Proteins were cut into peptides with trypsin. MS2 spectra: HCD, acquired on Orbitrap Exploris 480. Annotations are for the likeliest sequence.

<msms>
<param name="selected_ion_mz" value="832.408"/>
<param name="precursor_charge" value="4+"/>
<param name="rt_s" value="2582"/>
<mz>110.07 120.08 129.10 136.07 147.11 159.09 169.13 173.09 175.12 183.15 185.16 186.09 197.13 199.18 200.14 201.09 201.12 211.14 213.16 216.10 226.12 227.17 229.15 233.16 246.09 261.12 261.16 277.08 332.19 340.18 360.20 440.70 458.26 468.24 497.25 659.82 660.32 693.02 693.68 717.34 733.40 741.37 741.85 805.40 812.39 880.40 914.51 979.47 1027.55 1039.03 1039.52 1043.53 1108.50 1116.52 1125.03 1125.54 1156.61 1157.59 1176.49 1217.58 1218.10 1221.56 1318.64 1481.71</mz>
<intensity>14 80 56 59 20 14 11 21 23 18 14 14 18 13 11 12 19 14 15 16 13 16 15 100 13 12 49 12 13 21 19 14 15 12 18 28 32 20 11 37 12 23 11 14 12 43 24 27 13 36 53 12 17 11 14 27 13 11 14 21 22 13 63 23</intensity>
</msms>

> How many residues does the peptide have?
30 residues.

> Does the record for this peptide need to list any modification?
Reportable modification: yes; oxidation on M7.

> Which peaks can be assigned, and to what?
175.12  y1
360.20  y4
497.25  y5
660.32  y6
717.34  y7
880.40  y8
440.70  y8^2+
979.47  y9
1108.50  y10
1318.64  y12
659.82  y12^2+
1481.71  y13
741.37  y13^2+
805.40  y14^2+
1039.03  y18^2+
693.02  y18^3+
1125.03  y20^2+
1217.58  y22^2+
261.16  b2
332.19  b3
1116.52  y20-NH3^2+
233.16  a2
173.09  int(AT)
183.15  int(PL-CO)
186.09  int(GQ)
201.09  int(AE)
211.14  int(PL)
261.12  int(M[Oxidation]L)
277.08  int(EM[Oxidation])
340.18  int(PLE)
468.24  int(PLEQ)
110.07  H immonium
120.08  F immonium
136.07  Y immonium
1039.52  y18^2+ isotope
1125.54  y20^2+ isotope

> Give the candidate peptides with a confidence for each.
FIATAEM[Oxidation]LGQGDPLEQKYPLEVYGYHGAGR
How sure: 0.99
Alternatives: none in contention